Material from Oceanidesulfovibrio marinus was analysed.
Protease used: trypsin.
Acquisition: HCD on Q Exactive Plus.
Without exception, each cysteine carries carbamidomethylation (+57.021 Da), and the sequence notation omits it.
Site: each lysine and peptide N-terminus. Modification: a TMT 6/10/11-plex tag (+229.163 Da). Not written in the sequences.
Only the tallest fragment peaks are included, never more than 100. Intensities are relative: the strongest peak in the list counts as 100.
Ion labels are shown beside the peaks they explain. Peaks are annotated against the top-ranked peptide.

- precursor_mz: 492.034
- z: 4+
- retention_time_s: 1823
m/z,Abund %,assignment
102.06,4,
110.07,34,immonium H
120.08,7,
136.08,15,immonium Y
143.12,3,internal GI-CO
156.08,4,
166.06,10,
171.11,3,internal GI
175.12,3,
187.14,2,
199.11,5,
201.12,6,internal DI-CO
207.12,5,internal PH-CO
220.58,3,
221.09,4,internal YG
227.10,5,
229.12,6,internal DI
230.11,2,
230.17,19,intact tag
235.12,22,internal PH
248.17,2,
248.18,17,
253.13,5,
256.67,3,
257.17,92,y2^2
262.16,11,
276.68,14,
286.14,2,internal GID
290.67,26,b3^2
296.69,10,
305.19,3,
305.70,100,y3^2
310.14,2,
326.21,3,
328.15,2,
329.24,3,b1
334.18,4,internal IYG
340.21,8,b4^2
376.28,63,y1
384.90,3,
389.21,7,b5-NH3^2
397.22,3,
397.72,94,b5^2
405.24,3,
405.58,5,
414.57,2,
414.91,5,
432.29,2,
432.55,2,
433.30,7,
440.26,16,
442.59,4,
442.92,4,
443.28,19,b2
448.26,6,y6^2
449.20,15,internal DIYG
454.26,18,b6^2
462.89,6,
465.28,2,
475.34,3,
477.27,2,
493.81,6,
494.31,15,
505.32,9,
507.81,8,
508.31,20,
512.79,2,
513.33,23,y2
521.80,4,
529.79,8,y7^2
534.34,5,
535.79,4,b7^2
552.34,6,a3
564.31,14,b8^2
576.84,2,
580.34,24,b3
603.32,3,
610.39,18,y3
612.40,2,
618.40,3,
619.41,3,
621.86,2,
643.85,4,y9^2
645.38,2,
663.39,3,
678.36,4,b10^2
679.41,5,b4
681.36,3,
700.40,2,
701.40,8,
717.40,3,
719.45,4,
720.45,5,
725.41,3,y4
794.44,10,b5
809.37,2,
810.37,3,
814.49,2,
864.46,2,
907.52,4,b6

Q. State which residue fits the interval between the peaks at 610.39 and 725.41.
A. Peak-to-peak difference 115.02; matches aspartate (D), residue mass 115.03.

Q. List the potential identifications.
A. VNHVDIYGIDPHK, good, 90%